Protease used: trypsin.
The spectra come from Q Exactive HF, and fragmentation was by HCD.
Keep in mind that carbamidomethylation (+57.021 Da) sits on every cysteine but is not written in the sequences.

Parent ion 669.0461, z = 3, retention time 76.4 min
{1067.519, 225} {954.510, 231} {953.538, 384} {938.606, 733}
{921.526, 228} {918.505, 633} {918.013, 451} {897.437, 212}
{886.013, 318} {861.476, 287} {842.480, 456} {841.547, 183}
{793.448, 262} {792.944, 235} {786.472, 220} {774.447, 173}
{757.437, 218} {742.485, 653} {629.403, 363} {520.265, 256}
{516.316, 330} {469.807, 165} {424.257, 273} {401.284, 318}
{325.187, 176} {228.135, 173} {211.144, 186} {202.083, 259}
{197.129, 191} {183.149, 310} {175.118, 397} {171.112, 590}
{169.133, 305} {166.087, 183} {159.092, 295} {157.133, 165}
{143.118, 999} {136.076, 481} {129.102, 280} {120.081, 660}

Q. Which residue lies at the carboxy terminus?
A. R = arginine.

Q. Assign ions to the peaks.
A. a2 143.12 | y8 938.61 | y6 742.49 | b2 171.11 | y15(2+) 918.01 | y1 175.12 | y16(2+) 953.54 | y5 629.40 | y4 516.32 | y3 401.28 | y15-CH4SO(2+) 886.01 | internal-LP-CO 183.15 | internal-PV-CO 169.13 | y14(2+) 861.48 | y16-CH4SO(2+) 921.53 | b9 1067.52 | internal-PV 197.13 | internal-LP 211.14 | y7 841.55 | y8(2+) 469.81

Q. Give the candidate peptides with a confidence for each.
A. VALEQEHM[Oxidation]LPVLLDLLR (confident, 99%)

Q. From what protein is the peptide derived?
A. Plakophilin 3 (PKP3, A0A8D3DQT6), residues 697 to 713; the same sequence is also encoded elsewhere (other genes: 2).

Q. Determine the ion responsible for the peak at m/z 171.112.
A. At m/z 171.112 the ion is b2, which denotes the first 2 residues (VA), charge 1+.

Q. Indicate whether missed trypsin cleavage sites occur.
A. None.

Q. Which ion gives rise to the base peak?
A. m/z 143.118: a2, the first 2 residues (VA), charge 1+, minus CO.